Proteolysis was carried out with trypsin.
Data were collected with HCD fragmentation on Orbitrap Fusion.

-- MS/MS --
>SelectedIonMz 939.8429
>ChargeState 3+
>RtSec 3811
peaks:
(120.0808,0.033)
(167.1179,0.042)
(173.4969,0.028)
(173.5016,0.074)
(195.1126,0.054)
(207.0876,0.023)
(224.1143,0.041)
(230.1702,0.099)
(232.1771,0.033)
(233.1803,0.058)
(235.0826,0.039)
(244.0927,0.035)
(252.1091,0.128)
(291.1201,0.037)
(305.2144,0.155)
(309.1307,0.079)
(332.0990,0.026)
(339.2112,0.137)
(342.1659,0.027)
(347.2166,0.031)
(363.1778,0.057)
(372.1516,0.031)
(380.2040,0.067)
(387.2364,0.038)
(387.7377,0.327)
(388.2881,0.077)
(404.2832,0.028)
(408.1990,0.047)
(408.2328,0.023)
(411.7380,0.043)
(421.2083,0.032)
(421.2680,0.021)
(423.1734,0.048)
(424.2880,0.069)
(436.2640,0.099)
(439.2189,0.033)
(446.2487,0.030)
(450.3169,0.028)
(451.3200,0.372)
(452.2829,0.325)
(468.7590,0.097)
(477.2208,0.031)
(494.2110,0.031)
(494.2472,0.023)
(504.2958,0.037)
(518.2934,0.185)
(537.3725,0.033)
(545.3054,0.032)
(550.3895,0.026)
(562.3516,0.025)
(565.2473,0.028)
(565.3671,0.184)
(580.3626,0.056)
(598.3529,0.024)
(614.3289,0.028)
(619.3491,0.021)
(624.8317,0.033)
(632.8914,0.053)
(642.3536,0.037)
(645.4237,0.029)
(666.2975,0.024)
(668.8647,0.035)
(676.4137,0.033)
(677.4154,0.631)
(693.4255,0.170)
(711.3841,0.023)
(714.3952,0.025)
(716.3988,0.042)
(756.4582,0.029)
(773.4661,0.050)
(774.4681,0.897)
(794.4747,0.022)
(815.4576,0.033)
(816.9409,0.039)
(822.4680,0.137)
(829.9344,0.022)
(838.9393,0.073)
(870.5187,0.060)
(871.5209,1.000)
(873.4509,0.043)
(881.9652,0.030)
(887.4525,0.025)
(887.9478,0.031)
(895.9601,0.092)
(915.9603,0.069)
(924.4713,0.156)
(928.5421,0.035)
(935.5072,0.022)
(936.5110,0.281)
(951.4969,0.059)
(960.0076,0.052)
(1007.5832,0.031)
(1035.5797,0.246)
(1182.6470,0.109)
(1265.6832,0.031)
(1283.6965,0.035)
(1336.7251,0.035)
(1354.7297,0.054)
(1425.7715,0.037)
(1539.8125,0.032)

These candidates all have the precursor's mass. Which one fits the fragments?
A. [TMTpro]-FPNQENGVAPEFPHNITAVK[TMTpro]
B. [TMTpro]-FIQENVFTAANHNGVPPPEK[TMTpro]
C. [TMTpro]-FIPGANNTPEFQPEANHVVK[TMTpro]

(B)
Matched b and y ions: 3 for A, 22 for B and 4 for C.

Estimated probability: 99%
Peaks accounted for:
y1: 451.3200
y2: 580.3626
y3: 677.4154
y3 2+: 339.2112
y4: 774.4681
y4 2+: 387.7377
y5: 871.5209
y5 2+: 436.2640
b1: 452.2829
b2: 565.3671
b3: 693.4255
b4: 822.4680
b5: 936.5110
b6: 1035.5797
b7: 1182.6470
b8: 1283.6965
b9: 1354.7297
b10: 1425.7715
b11: 1539.8125
b12 2+: 838.9393
b13 2+: 895.9601
b14 2+: 924.4713
y2-H2O: 562.3516
y4-H2O: 756.4582
b8-H2O: 1265.6832
b9-H2O: 1336.7251
b12-H2O 2+: 829.9344
b13-NH3 2+: 887.4525
b14-NH3 2+: 915.9603
a1: 424.2880
a2: 537.3725
a4: 794.4747
a6: 1007.5832
internal PP-CO: 167.1179
internal PP: 195.1126
internal NH-CO: 224.1143
internal EN: 244.0927
internal NH: 252.1091
internal HNG: 309.1307
internal QEN: 372.1516
internal HNGV: 408.1990
internal PPPE: 421.2083
internal NHNG: 423.1734
F immonium: 120.0808
cleaved tag: 305.2144
b13-NH3 2+ isotope: 887.9478